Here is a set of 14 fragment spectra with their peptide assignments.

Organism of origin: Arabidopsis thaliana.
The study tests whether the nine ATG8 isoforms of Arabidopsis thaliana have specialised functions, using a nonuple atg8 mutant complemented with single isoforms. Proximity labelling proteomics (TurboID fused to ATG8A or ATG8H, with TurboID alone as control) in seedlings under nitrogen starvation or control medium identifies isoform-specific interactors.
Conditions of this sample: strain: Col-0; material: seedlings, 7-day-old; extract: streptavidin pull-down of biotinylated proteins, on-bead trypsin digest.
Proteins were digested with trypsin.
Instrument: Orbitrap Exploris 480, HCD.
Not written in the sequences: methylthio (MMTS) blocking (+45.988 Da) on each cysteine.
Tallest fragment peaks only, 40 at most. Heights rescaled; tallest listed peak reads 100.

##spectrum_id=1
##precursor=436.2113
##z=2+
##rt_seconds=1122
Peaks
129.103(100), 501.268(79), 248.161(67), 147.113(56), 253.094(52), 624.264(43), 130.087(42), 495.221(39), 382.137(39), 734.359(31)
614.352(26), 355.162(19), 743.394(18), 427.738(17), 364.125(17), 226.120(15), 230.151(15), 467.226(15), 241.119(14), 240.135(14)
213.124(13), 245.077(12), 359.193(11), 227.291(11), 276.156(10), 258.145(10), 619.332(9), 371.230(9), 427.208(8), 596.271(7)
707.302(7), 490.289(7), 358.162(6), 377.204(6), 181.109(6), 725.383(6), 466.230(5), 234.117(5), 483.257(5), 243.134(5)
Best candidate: HDEIETK
Certainty: 99%
Alternatives: n/a
Modified residues: none
Formula: C36H58N10O15
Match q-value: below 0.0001
Order not shown by the fragments: none
Assigned peaks: 129.103 -> y1-H2O | 130.087 -> y1-NH3 | 147.113 -> y1 | 230.151 -> y2-H2O | 243.134 -> EI internal | 245.077 -> DE internal | 248.161 -> y2 | 253.094 -> b2 | 358.162 -> DEI internal | 359.193 -> y3-H2O | 364.125 -> b3-H2O | 377.204 -> y3 | 382.137 -> b3 | 427.208 -> prec-H2O^2 | 467.226 -> a4 | 490.289 -> y4 | 495.221 -> b4 | 596.271 -> a5 | 619.332 -> y5 | 624.264 -> b5 | 707.302 -> b6-H2O | 734.359 -> y6

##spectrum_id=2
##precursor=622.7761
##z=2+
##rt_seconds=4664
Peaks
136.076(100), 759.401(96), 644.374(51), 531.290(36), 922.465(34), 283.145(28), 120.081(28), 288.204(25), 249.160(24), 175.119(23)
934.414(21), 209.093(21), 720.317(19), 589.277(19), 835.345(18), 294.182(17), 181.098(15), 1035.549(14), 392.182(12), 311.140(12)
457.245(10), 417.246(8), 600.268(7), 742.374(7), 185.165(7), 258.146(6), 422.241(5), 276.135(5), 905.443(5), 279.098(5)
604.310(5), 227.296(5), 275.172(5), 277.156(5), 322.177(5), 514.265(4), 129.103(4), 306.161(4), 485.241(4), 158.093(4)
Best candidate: YFVDMPGEMR
Certainty: 99%
Alternatives: n/a
Modified residues: none
Formula: C55H81N13O16S2
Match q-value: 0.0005
Order not shown by the fragments: Y1-F2, P6-E8
Assigned peaks: 120.081 -> imm F | 136.076 -> imm Y | 158.093 -> y1-NH3 | 175.119 -> y1 | 283.145 -> a2 | 306.161 -> y2 | 311.140 -> b2 | 589.277 -> y5 | 720.317 -> y6 | 835.345 -> y7 | 934.414 -> y8

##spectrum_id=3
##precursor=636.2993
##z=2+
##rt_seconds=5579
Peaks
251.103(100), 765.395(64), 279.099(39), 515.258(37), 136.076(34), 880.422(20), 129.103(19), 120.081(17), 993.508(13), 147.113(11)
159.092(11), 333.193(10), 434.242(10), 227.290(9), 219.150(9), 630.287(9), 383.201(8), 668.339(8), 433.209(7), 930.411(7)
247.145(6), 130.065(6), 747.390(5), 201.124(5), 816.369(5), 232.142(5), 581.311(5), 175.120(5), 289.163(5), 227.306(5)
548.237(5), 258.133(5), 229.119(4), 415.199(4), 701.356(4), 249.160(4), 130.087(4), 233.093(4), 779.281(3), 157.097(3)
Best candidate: DYIDPSFTWK
Certainty: 99%
Alternatives: n/a
Modified residues: none
Formula: C61H82N12O18
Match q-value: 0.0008
Order not shown by the fragments: D1-Y2
Assigned peaks: 120.081 -> imm F | 129.103 -> y1-H2O | 130.087 -> y1-NH3 | 136.076 -> imm Y | 147.113 -> y1 | 159.092 -> imm W | 201.124 -> ID-CO internal | 229.119 -> ID internal | 251.103 -> a2 | 279.099 -> b2 | 333.193 -> y2 | 383.201 -> y6^2 | 433.209 -> PSFT internal | 434.242 -> y3 | 581.311 -> y4 | 668.339 -> y5 | 747.390 -> y6-H2O | 765.395 -> y6 | 880.422 -> y7 | 993.508 -> y8

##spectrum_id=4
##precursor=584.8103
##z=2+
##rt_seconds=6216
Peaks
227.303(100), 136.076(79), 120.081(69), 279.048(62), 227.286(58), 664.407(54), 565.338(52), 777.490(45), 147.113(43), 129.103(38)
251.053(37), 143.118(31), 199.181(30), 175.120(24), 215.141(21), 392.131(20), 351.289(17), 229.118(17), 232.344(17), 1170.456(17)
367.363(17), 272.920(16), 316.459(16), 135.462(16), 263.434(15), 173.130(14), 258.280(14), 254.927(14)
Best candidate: ECIIVGTLFK
Certainty: 99%
Alternatives: n/a
Modified residues: only the fixed ones
Formula: C53H89N11O14S2
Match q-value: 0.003
Order not shown by the fragments: E1-C2, G6-F9
Assigned peaks: 120.081 -> imm F | 129.103 -> y1-H2O | 147.113 -> y1 | 215.141 -> TL internal | 251.053 -> a2 | 279.048 -> b2 | 392.131 -> b3 | 565.338 -> y5 | 664.407 -> y6 | 777.490 -> y7

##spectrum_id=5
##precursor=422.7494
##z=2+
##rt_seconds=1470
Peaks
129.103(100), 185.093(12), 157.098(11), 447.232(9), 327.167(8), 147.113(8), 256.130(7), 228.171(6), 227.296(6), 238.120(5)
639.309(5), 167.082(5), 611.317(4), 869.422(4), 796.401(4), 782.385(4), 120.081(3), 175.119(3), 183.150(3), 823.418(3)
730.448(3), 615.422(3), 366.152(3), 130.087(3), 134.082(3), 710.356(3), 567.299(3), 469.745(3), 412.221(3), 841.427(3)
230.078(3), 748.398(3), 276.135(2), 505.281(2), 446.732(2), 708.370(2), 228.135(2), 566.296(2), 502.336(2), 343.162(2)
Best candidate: NDINLKK
Certainty: 90%
Alternatives: n/a
Modified residues: none
Formula: C36H65N11O12
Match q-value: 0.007
Order not shown by the fragments: N4-K6
Assigned peaks: 129.103 -> y1-H2O | 130.087 -> y1-NH3 | 147.113 -> y1 | 230.078 -> b2 | 343.162 -> b3 | 502.336 -> y4 | 615.422 -> y5 | 730.448 -> y6

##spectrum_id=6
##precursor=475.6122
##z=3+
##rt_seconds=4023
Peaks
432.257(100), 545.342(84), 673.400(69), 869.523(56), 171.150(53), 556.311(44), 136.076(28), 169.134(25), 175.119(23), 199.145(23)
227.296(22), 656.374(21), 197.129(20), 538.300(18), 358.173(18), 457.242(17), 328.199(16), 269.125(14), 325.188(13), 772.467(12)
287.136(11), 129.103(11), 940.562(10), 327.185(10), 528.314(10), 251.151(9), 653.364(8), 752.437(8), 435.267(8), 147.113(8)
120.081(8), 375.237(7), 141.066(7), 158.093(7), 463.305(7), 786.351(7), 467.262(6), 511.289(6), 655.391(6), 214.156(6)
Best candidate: VVGTQAPVQLGSLR
Certainty: 99%
Alternatives: n/a
Modified residues: none
Formula: C62H109N19O19
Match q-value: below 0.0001
Order not shown by the fragments: G3-Q5, S12-L13
Assigned peaks: 158.093 -> y1-NH3 | 169.134 -> PV-CO internal | 171.150 -> a2 | 175.119 -> y1 | 197.129 -> PV internal | 199.145 -> b2 | 269.125 -> GTQ-H2O internal | 287.136 -> GTQ internal | 325.188 -> PVQ internal | 328.199 -> y6-H2O^2 | 358.173 -> GTQA internal | 375.237 -> y3 | 432.257 -> y4 | 435.267 -> y8^2 | 467.262 -> b5-H2O | 528.314 -> y5-NH3 | 538.300 -> b6-H2O | 545.342 -> y5 | 556.311 -> b6 | 653.364 -> b7 | 655.391 -> y6-H2O | 656.374 -> y6-NH3 | 673.400 -> y6 | 752.437 -> b8 | 772.467 -> y7 | 869.523 -> y8 | 940.562 -> y9

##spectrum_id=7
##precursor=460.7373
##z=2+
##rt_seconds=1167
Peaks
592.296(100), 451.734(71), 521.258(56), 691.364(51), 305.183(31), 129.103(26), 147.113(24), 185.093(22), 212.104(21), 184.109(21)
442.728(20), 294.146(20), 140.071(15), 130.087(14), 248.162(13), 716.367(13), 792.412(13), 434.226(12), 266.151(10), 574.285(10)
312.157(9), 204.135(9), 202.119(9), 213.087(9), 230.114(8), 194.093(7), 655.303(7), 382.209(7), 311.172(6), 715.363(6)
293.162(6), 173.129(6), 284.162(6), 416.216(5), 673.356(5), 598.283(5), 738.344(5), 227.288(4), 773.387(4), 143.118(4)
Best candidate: QTVASEGTK
Certainty: 99%
Alternatives: n/a
Modified residues: none
Formula: C37H65N11O16
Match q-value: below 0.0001
Order not shown by the fragments: none
Assigned peaks: 129.103 -> y1-H2O | 130.087 -> y1-NH3 | 147.113 -> y1 | 202.119 -> a2 | 212.104 -> b2-H2O | 213.087 -> b2-NH3 | 230.114 -> b2 | 248.162 -> y2 | 305.183 -> y3 | 311.172 -> b3-H2O | 312.157 -> b3-NH3 | 382.209 -> b4-H2O | 416.216 -> y4-H2O | 434.226 -> y4 | 451.734 -> prec-H2O^2 | 521.258 -> y5 | 574.285 -> y6-H2O | 592.296 -> y6 | 598.283 -> b6-H2O | 655.303 -> b7-H2O | 673.356 -> y7-H2O | 691.364 -> y7 | 792.412 -> y8

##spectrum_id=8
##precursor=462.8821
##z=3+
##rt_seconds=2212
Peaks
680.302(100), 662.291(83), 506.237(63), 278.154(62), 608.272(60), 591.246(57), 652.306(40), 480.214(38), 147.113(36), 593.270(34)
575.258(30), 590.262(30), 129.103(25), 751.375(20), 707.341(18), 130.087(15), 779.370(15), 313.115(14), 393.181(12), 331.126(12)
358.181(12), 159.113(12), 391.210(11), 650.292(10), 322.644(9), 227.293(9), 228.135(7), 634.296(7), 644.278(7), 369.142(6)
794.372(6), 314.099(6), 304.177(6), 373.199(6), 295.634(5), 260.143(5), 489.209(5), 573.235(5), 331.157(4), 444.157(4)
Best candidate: RFSDSSVQSDMK
Certainty: 99%
Alternatives: n/a
Modified residues: none
Formula: C56H91N17O22S
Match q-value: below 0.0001
Order not shown by the fragments: R1-F2
Assigned peaks: 129.103 -> y1-H2O | 130.087 -> y1-NH3 | 147.113 -> y1 | 228.135 -> VQ internal | 260.143 -> y2-H2O | 278.154 -> y2 | 295.634 -> y5-H2O^2 | 304.177 -> b2 | 313.115 -> QSD-H2O internal | 331.126 -> QSD internal | 373.199 -> b3-H2O | 391.210 -> b3 | 393.181 -> y3 | 480.214 -> y4 | 489.209 -> b4-NH3 | 506.237 -> b4 | 575.258 -> b5-H2O | 590.262 -> y5-H2O | 591.246 -> y5-NH3 | 593.270 -> b5 | 608.272 -> y5 | 652.306 -> a6 | 662.291 -> b6-H2O | 680.302 -> b6 | 707.341 -> y6 | 751.375 -> a7 | 779.370 -> b7 | 794.372 -> y7

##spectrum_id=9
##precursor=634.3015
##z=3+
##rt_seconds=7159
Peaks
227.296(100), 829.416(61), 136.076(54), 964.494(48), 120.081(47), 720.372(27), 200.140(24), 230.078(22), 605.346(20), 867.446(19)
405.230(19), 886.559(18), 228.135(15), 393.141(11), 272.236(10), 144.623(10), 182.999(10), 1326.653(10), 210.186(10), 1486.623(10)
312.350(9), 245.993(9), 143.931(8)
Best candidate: DGGYLVSMNPFDTVVMR
Certainty: 90%
Alternatives: n/a
Modified residues: none
Formula: C83H129N21O26S2
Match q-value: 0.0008
Order not shown by the fragments: D1-G3, L5-N9, T13-V14, V15-R17
Assigned peaks: 120.081 -> imm F | 136.076 -> imm Y | 230.078 -> b3 | 393.141 -> b4 | 405.230 -> y3 | 605.346 -> y5 | 720.372 -> y6 | 867.446 -> y7 | 964.494 -> y8

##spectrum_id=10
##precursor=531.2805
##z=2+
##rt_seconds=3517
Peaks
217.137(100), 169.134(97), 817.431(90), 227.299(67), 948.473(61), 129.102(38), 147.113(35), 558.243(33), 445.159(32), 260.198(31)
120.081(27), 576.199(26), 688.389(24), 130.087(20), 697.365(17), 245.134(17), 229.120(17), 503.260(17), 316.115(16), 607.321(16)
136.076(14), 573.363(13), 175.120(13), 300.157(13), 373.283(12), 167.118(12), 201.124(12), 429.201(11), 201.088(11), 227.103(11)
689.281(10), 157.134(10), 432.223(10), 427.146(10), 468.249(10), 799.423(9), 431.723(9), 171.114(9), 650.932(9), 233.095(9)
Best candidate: IMEDEAIIK
Certainty: 99%
Alternatives: n/a
Modified residues: none
Formula: C46H80N10O16S
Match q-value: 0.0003
Order not shown by the fragments: E5-A6
Assigned peaks: 129.102 -> y1-H2O | 130.087 -> y1-NH3 | 147.113 -> y1 | 201.088 -> EA internal | 217.137 -> a2 | 245.134 -> b2 | 260.198 -> y2 | 316.115 -> DEA internal | 373.283 -> y3 | 429.201 -> DEAI internal | 445.159 -> EDEA internal | 573.363 -> y5 | 688.389 -> y6 | 689.281 -> b6 | 799.423 -> y7-H2O | 817.431 -> y7 | 948.473 -> y8

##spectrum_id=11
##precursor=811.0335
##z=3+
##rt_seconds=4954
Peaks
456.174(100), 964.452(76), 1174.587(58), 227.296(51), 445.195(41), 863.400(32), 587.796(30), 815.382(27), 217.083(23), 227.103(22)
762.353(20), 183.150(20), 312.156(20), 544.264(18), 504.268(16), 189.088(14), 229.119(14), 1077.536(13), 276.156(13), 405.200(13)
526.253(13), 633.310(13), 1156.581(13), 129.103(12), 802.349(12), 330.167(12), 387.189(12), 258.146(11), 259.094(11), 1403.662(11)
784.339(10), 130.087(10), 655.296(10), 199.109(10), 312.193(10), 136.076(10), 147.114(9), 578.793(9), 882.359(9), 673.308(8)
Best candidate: DTIDVEEPEGGDPLTTEEVEEK
Certainty: 99%
Alternatives: n/a
Modified residues: none
Formula: C101H159N23O46
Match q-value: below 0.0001
Order not shown by the fragments: D1-T2, P8-E9, G10-D12
Assigned peaks: 129.103 -> y1-H2O | 130.087 -> y1-NH3 | 147.114 -> y1 | 189.088 -> a2 | 199.109 -> EP-CO internal | 217.083 -> b2 | 227.103 -> EP internal | 229.119 -> ID internal | 258.146 -> y2-H2O | 259.094 -> EE internal | 276.156 -> y2 | 312.156 -> b3-H2O | 312.193 -> PLT internal | 330.167 -> b3 | 387.189 -> y3-H2O | 405.200 -> y3 | 445.195 -> b4 | 456.174 -> PEGGD internal | 504.268 -> y4 | 526.253 -> b5-H2O | 544.264 -> b5 | 578.793 -> y10-H2O^2 | 587.796 -> y10^2 | 633.310 -> y5 | 655.296 -> b6-H2O | 673.308 -> b6 | 762.353 -> y6 | 784.339 -> b7-H2O | 802.349 -> b7 | 815.382 -> y15^2 | 863.400 -> y7 | 964.452 -> y8 | 1077.536 -> y9 | 1156.581 -> y10-H2O | 1174.587 -> y10 | 1403.662 -> y13

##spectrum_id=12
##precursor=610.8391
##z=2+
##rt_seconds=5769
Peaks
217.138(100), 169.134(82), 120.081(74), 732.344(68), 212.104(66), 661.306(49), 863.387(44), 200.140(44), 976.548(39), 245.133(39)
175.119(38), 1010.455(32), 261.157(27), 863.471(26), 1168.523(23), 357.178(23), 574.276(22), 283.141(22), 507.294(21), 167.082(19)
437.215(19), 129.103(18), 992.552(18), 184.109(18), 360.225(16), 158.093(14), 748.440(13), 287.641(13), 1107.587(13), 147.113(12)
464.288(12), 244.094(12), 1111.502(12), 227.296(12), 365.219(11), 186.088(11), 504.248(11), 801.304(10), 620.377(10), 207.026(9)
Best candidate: LMLDQLFVNK
Certainty: 99%
Alternatives: n/a
Modified residues: none
Formula: C56H93N13O15S
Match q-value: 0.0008
Order not shown by the fragments: none
Assigned peaks: 120.081 -> imm F | 129.103 -> y1-H2O | 147.113 -> y1 | 217.138 -> a2 | 245.133 -> b2 | 261.157 -> y2 | 357.178 -> LDQ internal | 360.225 -> y3 | 504.248 -> DQLF internal | 507.294 -> y4 | 620.377 -> y5 | 748.440 -> y6 | 863.471 -> y7 | 976.548 -> y8 | 1107.587 -> y9

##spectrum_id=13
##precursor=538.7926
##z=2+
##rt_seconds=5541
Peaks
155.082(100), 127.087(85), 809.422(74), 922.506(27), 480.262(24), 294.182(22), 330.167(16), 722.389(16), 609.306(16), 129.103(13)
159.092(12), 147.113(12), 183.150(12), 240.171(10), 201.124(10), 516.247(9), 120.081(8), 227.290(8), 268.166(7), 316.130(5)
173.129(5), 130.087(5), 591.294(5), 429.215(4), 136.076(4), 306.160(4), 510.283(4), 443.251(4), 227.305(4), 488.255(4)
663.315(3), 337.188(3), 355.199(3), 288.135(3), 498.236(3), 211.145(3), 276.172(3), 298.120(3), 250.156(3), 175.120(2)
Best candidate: GPISIEWFK
Certainty: 99%
Alternatives: n/a
Modified residues: none
Formula: C53H77N11O13
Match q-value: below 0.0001
Order not shown by the fragments: none
Assigned peaks: 120.081 -> imm F | 127.087 -> a2 | 129.103 -> y1-H2O | 130.087 -> y1-NH3 | 147.113 -> y1 | 155.082 -> b2 | 159.092 -> imm W | 173.129 -> IS-CO internal | 183.150 -> PI-CO internal | 201.124 -> IS internal | 211.145 -> PI internal | 240.171 -> a3 | 250.156 -> b3-H2O | 268.166 -> b3 | 276.172 -> y2-H2O | 288.135 -> EW-CO internal | 294.182 -> y2 | 298.120 -> EW-H2O internal | 316.130 -> EW internal | 330.167 -> SIE internal | 337.188 -> b4-H2O | 355.199 -> b4 | 429.215 -> IEW internal | 443.251 -> ISIE internal | 480.262 -> y3 | 510.283 -> y8^2 | 516.247 -> SIEW internal | 591.294 -> y4-H2O | 609.306 -> y4 | 722.389 -> y5 | 809.422 -> y6 | 922.506 -> y7

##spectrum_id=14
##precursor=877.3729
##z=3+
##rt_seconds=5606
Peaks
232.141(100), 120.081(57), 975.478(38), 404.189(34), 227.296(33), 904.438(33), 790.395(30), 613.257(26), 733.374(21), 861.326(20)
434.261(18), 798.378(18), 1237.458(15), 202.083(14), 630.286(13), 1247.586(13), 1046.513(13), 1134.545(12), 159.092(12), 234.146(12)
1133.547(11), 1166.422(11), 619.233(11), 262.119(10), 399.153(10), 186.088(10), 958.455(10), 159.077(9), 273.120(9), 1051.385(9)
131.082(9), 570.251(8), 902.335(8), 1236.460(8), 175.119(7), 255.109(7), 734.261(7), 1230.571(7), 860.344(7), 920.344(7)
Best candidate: ASGGSSGDDWMNAFNSAANGPSDSLSK
Certainty: 99%
Alternatives: n/a
Modified residues: none
Formula: C107H160N32O44S
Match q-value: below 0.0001
Order not shown by the fragments: A1-S2, S5-D8, N12-A13, P21-D23, S24-L25, S26-K27
Assigned peaks: 120.081 -> imm F | 131.082 -> a2 | 159.077 -> b2 | 159.092 -> imm W | 186.088 -> NA internal | 202.083 -> NS internal | 234.146 -> y2 | 255.109 -> b4-H2O | 262.119 -> FN internal | 273.120 -> b4 | 434.261 -> y4 | 619.233 -> b8 | 733.374 -> y7 | 734.261 -> b9 | 790.395 -> y8 | 902.335 -> b10-H2O | 904.438 -> y9 | 920.344 -> b10 | 958.455 -> y10-NH3 | 975.478 -> y10 | 1046.513 -> y11 | 1051.385 -> b11 | 1133.547 -> y12 | 1134.545 -> y12 isotope | 1230.571 -> y13-NH3 | 1236.460 -> b13 | 1247.586 -> y13